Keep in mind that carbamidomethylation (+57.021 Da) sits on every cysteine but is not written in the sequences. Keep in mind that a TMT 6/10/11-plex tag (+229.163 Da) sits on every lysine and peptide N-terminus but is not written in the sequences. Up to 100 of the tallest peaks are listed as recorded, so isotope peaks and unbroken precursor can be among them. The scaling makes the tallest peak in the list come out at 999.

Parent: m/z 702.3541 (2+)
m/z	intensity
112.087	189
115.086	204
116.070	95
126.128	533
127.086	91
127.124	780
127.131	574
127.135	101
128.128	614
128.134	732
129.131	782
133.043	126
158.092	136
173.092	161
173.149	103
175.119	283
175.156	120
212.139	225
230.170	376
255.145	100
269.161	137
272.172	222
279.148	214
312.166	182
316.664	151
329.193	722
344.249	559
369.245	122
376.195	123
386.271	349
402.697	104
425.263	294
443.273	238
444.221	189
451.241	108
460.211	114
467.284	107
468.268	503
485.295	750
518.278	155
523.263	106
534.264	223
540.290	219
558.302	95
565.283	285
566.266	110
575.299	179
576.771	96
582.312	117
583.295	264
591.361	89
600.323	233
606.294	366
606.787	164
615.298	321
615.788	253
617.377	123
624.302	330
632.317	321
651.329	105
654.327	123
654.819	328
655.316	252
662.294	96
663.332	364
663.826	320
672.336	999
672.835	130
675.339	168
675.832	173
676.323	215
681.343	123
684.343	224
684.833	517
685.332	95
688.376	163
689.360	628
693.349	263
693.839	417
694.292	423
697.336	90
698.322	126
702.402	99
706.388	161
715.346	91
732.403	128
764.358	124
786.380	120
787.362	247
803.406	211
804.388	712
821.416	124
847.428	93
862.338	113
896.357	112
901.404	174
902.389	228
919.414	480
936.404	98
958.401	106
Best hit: RGMDDDRGPR (confidence 0.99)
Mods: only the fixed ones
Formula: C52[13C]4H95N20[15N]O19S
Calculated mass: 1402.6938 Da
Error: -0.1 ppm
Bond coverage: 7 of 9
Taxon: Homo sapiens
Neutral mass: 1402.694 Da
Order not fixed by the main ion series: G2-D4
Assigned peaks: y1 at 175.119; y2 at 272.172; y3 at 329.193; y4 at 485.295; y5 at 600.323; y6 at 715.346; b1 at 386.271; b4 at 689.360; b5 at 804.388; b5^2+ at 402.697; b6 at 919.414; b6^2+ at 460.211; b9^2+ at 615.298; y1-17 at 158.092; y2-17 at 255.145; y3-17 at 312.166; y4-18 at 467.284; y4-17 at 468.268; y5-18 at 582.312; y5-17 at 583.295; y6-18 at 697.336; y6-17 at 698.322; b4-17 at 672.336; b5-18 at 786.380; b5-17 at 787.362; b6-18 at 901.404; b6-17 at 902.389; b9-18^2+ at 606.294; b9-17^2+ at 606.787; prec-18^2+ at 693.349; prec-17^2+ at 693.839; immonium R-17 at 112.087; intact tag at 230.170; reporter at 126.128; reporter at 127.124; reporter at 127.131; reporter at 127.135; reporter at 128.128; reporter at 128.134; reporter at 129.131

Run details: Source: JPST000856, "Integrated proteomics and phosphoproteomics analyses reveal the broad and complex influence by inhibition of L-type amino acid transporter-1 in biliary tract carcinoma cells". The sample was sourced from Homo sapiens. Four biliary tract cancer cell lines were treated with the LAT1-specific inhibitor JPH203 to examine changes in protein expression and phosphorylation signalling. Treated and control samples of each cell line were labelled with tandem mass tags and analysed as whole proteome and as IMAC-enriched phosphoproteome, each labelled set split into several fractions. Proteolytic enzyme: trypsin. Measurements were performed with Q Exactive as the instrument.